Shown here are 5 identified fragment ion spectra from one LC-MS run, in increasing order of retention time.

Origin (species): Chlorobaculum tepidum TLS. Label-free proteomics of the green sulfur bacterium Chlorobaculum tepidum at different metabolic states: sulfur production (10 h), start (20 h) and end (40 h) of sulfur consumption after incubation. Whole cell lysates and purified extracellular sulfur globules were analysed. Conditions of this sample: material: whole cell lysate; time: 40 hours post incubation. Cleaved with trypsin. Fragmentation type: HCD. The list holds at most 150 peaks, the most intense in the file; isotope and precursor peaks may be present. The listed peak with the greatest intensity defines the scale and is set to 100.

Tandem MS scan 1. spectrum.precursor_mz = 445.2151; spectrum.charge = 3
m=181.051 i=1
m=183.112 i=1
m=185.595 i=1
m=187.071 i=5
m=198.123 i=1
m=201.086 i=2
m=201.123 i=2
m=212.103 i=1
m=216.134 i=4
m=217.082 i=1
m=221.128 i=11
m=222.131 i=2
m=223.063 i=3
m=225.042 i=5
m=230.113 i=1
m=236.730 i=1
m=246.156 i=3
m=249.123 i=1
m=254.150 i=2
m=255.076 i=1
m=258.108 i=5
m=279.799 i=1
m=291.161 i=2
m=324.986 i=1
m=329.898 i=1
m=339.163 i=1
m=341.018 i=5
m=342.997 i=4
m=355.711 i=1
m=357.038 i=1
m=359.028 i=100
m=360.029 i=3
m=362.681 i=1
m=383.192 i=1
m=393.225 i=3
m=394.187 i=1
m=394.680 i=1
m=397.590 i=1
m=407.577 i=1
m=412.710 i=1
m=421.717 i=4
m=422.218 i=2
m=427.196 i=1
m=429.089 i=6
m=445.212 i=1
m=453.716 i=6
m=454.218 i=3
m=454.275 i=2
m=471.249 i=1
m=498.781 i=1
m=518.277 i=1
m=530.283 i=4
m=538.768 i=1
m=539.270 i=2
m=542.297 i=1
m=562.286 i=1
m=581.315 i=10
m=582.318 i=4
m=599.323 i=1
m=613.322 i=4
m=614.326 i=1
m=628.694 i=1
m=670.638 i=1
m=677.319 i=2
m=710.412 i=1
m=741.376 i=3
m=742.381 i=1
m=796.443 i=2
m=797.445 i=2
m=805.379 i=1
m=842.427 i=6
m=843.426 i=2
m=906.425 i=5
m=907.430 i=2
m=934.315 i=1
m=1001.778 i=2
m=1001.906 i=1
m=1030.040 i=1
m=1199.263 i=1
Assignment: AGEAVTQM(+15.99)HFAR
Confidence: fairly confident
What each peak is:
230.113 → a3
246.156 → y2
258.108 → b3
339.163 → y5++
393.225 → y3
394.680 → y6-NH3++
421.717 → y7-CH4SO++
422.218 → y7-CH4SO++ isotope
445.212 → parent+++
453.716 → y7++
454.218 → y7++ isotope
530.283 → y4
538.768 → y9++
613.322 → y5-CH4SO
614.326 → y5-CH4SO isotope
677.319 → y5
741.376 → y6-CH4SO
742.381 → y6-CH4SO isotope
805.379 → y6
842.427 → y7-CH4SO
843.426 → y7-CH4SO isotope
906.425 → y7
907.430 → y7 isotope

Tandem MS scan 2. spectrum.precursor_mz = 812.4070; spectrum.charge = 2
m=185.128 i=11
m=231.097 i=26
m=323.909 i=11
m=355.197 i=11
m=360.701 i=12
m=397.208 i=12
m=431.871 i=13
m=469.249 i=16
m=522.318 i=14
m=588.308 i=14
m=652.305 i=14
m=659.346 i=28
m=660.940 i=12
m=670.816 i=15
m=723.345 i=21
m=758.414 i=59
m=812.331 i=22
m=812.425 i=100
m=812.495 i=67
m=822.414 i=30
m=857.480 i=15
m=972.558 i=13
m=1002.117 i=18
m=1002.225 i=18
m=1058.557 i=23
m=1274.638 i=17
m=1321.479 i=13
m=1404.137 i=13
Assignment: AITESSNVVAASTAM(+15.99)R
Confidence: fairly confident
What each peak is:
185.128 → b2
397.208 → b4-H2O
588.308 → y6-CH4SO
652.305 → y6
659.346 → y7-CH4SO
723.345 → y7
758.414 → y8-CH4SO
822.414 → y8
857.480 → y9-CH4SO
1058.557 → y11-CH4SO
1274.638 → y13-CH4SO

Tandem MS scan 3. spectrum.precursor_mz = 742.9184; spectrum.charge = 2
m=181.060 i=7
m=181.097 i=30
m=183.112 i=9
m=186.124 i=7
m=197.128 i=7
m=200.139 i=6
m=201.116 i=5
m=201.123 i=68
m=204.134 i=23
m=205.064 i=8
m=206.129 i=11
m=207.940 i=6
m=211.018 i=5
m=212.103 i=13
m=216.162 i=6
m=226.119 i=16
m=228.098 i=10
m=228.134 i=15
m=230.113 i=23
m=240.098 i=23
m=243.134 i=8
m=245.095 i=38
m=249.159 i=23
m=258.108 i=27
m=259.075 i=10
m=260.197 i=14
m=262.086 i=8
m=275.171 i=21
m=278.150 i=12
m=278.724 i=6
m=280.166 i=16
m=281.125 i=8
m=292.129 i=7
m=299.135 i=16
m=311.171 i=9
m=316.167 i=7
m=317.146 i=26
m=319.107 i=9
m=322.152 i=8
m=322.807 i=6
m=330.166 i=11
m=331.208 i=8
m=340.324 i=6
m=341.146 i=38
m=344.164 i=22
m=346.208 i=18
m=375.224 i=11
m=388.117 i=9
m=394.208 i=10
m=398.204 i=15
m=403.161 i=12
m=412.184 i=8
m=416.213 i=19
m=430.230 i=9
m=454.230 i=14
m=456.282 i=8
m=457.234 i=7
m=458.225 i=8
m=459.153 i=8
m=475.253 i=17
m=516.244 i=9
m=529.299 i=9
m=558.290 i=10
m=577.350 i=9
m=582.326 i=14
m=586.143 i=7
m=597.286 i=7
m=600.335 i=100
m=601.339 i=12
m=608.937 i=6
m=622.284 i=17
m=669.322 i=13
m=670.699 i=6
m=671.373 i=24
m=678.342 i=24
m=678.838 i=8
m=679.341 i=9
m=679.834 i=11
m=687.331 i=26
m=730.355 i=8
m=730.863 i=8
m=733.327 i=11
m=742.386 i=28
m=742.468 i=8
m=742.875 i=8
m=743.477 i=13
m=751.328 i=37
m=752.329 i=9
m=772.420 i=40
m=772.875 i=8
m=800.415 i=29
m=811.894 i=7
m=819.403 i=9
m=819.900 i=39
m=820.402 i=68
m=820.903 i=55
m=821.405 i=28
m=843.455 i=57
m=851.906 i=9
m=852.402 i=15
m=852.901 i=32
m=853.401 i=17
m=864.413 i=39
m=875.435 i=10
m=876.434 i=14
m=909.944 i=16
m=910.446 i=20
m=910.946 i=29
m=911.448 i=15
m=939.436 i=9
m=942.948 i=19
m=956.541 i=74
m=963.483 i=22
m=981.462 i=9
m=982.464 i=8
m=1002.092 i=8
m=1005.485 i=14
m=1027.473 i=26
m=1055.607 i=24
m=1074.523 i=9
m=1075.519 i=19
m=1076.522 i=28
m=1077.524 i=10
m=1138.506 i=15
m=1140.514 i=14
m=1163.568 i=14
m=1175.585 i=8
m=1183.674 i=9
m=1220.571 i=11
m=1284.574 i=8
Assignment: ISTGAVLATAPQDLK
Confidence: confident
What each peak is:
183.112 → b2-H2O
201.123 → b2
212.103 → internal TGA-H2O
228.134 → internal GAV
230.113 → internal TGA
260.197 → y2
317.146 → internal STGA
341.146 → internal PQD
375.224 → y3
398.204 → internal TAPQ
412.184 → internal APQD
430.230 → b5
454.230 → internal PQDL
529.299 → b6
582.326 → y5-H2O
600.335 → y5
601.339 → y5 isotope
671.373 → y6
772.420 → y7
843.455 → y8
956.541 → y9
1055.607 → y10
1183.674 → y12
Likely co-fragmented peptide: TVEQYIEM(+15.99)EAAGK/2 at m/z 742.85, with y2 204.134, y3 275.171, b3 330.166, y4 346.208, b4 458.225, y5 475.253, y6 622.284, y7 751.328, y8 864.413, y9 1027.473, y11 1284.574

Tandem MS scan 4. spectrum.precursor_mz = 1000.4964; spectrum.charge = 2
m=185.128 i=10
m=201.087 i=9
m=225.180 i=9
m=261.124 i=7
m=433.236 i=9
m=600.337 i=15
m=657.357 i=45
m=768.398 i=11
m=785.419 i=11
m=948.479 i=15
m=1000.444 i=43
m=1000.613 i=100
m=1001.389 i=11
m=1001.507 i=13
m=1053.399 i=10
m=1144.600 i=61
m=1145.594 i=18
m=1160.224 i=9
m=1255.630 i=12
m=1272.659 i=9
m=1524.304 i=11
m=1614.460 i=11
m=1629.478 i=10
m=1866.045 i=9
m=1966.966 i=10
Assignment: IAENGGWQPVYQGPNIEK
Confidence: fairly confident
What each peak is:
185.128 → b2
201.087 → internal AE
600.337 → y5
657.357 → y6
785.419 → y7
948.479 → y8
1144.600 → y10
1145.594 → y10 isotope
1255.630 → y11-NH3
1272.659 → y11

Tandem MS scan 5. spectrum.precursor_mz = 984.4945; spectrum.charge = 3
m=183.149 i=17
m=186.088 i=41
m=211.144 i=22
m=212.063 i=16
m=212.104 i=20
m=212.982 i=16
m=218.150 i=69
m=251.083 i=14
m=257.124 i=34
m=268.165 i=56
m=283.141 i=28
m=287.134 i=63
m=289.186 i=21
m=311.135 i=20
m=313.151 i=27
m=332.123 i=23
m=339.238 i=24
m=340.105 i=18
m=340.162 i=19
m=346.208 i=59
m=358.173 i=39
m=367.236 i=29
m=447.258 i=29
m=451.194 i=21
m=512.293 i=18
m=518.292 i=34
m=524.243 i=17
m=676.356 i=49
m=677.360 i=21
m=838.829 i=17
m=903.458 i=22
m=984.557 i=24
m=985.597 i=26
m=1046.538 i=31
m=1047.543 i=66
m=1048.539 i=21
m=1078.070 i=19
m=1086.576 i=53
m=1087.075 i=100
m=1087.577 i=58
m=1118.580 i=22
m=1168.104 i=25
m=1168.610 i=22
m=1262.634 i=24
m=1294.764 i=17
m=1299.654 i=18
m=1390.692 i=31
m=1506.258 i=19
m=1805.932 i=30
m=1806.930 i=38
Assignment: TANAAGMYPLGVTWGYRPGDELLATGAAK
Confidence: fairly confident
What each peak is:
218.150 → y2
257.124 → internal ANA
268.165 → internal PLG
287.134 → b3
289.186 → y3
340.162 → b4-H2O
346.208 → y4
358.173 → b4
367.236 → internal PLGV
447.258 → y5
518.292 → y6
903.458 → y17++
1078.070 → y21-NH3++
1086.576 → y21++
1087.075 → y21++ isotope
1087.577 → y21++ 2nd isotope
1168.104 → y22++
1168.610 → y22++ isotope